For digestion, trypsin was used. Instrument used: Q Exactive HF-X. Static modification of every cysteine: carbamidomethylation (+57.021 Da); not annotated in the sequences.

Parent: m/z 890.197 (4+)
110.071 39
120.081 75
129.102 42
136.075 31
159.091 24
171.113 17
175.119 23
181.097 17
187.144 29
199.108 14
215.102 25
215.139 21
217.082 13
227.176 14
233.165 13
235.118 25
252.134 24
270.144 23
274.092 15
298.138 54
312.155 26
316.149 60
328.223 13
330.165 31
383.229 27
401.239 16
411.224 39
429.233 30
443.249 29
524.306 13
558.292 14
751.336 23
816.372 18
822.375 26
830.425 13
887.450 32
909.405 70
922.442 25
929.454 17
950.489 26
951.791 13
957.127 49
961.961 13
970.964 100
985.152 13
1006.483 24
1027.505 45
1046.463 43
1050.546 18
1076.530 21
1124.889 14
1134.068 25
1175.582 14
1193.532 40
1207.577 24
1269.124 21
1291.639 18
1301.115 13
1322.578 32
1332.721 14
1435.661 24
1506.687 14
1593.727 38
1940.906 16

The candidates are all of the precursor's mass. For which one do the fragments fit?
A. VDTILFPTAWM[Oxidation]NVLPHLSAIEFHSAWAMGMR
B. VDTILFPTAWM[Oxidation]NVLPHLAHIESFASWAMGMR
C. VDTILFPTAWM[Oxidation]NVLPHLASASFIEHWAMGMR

Final answer: A, VDTILFPTAWM[Oxidation]NVLPHLSAIEFHSAWAMGMR. The b and y ion matches total 21 for A, 15 for B and 15 for C.

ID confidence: very high, 99%
Explained peaks: y17^2+ = 970.964, F immonium = 120.081, y8 = 909.405, b3 = 316.149, b3-18 = 298.138, y25^3+ = 957.127, y18^2+ = 1027.505, y9 = 1046.463, y10 = 1193.532, H immonium = 110.071, b4-18 = 411.224, y14 = 1593.727, y11 = 1322.578, internal DTI = 330.165, b4 = 429.233, internal DTIL = 443.249, internal TI-28 = 187.144, internal DTI-18 = 312.155, y7 = 822.375, y16^2+ = 922.442, internal PH = 235.118, b2 = 215.102, y20^2+ = 1134.068, W immonium = 159.091, y12 = 1435.661, internal PTA-18 = 252.134, y21^2+ = 1207.577, y6 = 751.336, y1 = 175.119, internal PTA = 270.144, internal TI = 215.139, b11 = 1291.639, internal PT-28 = 171.113, internal PT-18 = 181.097, y17 = 1940.906, a4 = 401.239, y13 = 1506.687, internal IL = 227.176, y21-64^2+ = 1175.582, internal PT = 199.108, y17-18^2+ = 961.961, internal DT = 217.082, b5-18 = 524.306, internal TIL = 328.223